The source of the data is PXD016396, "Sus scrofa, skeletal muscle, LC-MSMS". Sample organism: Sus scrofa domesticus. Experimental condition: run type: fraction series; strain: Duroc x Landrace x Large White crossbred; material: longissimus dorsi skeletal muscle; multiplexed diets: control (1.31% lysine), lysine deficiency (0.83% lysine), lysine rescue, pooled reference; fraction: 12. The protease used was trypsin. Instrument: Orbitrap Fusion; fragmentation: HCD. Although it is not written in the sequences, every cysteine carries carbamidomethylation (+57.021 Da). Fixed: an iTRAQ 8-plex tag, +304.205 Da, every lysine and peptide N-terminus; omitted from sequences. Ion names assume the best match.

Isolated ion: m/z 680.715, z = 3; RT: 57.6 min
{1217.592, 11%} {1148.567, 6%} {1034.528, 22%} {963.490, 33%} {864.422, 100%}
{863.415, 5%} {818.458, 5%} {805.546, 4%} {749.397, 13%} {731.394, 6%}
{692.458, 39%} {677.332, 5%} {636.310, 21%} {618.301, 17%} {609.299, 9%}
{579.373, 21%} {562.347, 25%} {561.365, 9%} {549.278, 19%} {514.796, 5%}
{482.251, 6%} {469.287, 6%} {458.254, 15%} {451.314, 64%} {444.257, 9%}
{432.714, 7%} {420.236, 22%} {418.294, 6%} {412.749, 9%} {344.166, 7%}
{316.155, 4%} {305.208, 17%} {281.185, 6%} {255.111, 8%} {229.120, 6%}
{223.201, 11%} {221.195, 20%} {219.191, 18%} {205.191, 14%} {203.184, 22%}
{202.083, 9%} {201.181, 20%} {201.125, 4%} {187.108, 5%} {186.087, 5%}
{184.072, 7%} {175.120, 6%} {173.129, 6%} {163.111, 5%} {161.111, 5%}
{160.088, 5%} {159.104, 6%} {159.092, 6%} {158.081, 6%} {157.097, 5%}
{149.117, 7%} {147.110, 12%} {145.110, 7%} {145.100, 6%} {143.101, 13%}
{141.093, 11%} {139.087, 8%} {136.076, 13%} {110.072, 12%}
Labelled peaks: y1+ at 451.314; y2+ at 579.373; y3+ at 692.458; y4+ at 805.546; b1+ at 420.236; b2+ at 549.278; b3+ at 636.310; b4+ at 749.397; b5+ at 864.422; b6+ at 963.490; b7+ at 1034.528; b8+ at 1148.567; y2-H2O+ at 561.365; y2-NH3+ at 562.347; b3-H2O+ at 618.301; b9-H2O+ at 1217.592; NS-H2O internal at 184.072; AN internal at 186.087; NS internal at 202.083
Top hit: DESLDVANSILQK - firm
PTMs: only the fixed ones; Molecular formula: C74[13C]14H150N22[15N]2O30; Share of listed intensity explained: 53%; Bond coverage: 12 of 12; Residues the ladder does not order: none